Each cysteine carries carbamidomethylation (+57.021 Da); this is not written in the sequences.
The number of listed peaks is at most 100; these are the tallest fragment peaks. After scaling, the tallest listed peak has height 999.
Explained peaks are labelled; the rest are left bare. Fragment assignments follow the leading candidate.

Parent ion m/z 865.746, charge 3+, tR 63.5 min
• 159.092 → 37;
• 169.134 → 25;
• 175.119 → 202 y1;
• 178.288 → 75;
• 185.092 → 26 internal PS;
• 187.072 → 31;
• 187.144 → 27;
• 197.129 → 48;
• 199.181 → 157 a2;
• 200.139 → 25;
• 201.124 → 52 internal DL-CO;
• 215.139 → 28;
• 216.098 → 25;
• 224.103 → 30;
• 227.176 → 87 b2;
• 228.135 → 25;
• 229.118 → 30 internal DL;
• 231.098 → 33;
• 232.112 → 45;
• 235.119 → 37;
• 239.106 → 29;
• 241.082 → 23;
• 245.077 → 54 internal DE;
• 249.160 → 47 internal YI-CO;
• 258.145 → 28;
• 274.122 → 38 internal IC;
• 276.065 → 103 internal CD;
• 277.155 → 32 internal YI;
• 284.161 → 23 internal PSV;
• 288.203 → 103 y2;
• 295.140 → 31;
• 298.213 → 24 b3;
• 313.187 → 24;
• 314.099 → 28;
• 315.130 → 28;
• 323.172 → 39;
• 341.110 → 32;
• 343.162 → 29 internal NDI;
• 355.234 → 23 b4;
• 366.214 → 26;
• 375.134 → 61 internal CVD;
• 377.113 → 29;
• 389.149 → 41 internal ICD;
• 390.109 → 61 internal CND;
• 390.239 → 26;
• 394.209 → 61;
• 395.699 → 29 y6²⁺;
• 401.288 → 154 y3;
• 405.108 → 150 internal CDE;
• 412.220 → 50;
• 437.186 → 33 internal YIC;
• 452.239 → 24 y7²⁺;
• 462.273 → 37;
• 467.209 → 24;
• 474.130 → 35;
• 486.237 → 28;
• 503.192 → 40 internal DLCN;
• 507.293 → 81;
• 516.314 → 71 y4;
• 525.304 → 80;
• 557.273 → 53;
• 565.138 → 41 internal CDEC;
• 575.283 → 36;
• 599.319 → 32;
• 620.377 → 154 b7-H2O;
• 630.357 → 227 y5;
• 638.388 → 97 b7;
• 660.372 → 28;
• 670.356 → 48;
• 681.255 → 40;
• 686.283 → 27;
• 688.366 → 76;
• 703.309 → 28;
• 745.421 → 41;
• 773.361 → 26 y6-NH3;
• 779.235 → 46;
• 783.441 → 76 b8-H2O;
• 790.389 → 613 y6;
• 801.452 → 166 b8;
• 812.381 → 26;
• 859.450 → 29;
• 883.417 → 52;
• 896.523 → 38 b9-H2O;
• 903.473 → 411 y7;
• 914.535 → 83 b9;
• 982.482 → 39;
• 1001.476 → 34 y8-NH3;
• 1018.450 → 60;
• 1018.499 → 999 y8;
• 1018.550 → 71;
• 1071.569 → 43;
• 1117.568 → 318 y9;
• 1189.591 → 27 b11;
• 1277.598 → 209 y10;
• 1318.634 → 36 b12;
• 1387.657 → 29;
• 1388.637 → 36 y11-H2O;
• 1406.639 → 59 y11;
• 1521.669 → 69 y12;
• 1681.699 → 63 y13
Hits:
#1 LIAGPSVYICDECVDLCNDIIR (prob. 99%)
Chemical formula: C110H179N29O37S3
Organism: Escherichia coli
Observed mass: 2594.216 Da
Order taken from the database: P5-V7

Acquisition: Source organism: Escherichia coli. The sample: run type: fraction series; strain: K12; material: affinity pull-down eluate from cell lysate; genotype: SPA-tagged nusG; treatment: anti-FLAG pull-down, bait NusG; extract: sulfo-SDA crosslinked tryptic peptides, peptide size exclusion fraction; fraction: SEC fraction 07. Proteolytic enzyme: trypsin. Which instrument? Orbitrap Fusion Lumos.